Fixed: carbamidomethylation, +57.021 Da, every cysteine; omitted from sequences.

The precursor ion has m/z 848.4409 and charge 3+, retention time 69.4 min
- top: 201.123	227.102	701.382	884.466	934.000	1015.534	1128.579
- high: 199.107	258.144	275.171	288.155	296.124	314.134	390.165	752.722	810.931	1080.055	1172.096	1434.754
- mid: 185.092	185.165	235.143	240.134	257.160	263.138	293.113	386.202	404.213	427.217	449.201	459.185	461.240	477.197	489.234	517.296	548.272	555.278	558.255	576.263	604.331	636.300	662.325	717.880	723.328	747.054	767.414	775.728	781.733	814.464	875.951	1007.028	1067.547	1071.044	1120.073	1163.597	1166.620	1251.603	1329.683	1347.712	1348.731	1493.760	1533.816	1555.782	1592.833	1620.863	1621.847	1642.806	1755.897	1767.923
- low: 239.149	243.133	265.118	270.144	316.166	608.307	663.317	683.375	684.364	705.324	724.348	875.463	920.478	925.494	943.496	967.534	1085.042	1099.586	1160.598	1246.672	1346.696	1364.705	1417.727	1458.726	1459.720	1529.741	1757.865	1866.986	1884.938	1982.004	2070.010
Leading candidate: SLSPEYVFSVSTFRELPSLEQK (99%)
Modifications: none; Formula: C116H179N27O37; Monoisotopic mass: 2542.2955 Da; Precursor mass error: +2.1 ppm; Cleavages seen: 17 of 21; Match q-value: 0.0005; Protein: Collagen alpha-3(VI) chain (COL6A3, P12111); Protein positions: 1382-1403; Taxon: Homo sapiens; Neutral mass: 2542.301 Da
Peak labels: 185.092 (SP internal), 199.107 (PE-CO internal), 201.123 (b2), 227.102 (PE internal), 235.143 (YV-CO internal), 243.133 (EL internal), 257.160 (y2-H2O), 258.144 (y2-NH3), 263.138 (YV internal), 265.118 (EY-CO internal), 270.144 (b3-H2O), 275.171 (y2), 288.155 (b3), 293.113 (EY internal), 296.124 (SPE-H2O internal), 314.134 (SPE internal), 386.202 (y3-H2O), 390.165 (PEY internal), 404.213 (y3), 427.217 (LSPE internal), 477.197 (SPEY internal), 489.234 (PEYV internal), 517.296 (y4), 555.278 (PSLEQ internal), 604.331 (y5), 636.300 (PEYVF internal), 683.375 (y6-H2O), 701.382 (y6), 717.880 (y12++), 723.328 (PEYVFS internal), 752.722 (y19+++), 767.414 (y13++), 781.733 (y20+++), 810.931 (y14++), 814.464 (y7), 875.463 (y15-H2O++), 875.951 (y15-NH3++), 884.466 (y15++), 925.494 (y8-H2O), 934.000 (y16++), 1015.534 (y17++), 1071.044 (y18-H2O++), 1080.055 (y18++), 1120.073 (y19-NH3++), 1128.579 (y19++), 1172.096 (y20++), 1246.672 (y10), 1347.712 (y11), 1417.727 (y12-NH3), 1434.754 (y12), 1533.816 (y13), 1620.863 (y14), 1767.923 (y15), 1866.986 (y16)

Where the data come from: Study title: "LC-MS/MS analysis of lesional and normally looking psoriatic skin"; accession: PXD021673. The origin of the sample is Homo sapiens. Experimental condition: material: healthy skin; clinical group: healthy volunteer. The protease used was trypsin. Mass spectrometer: Q Exactive. Fragmentation method: HCD.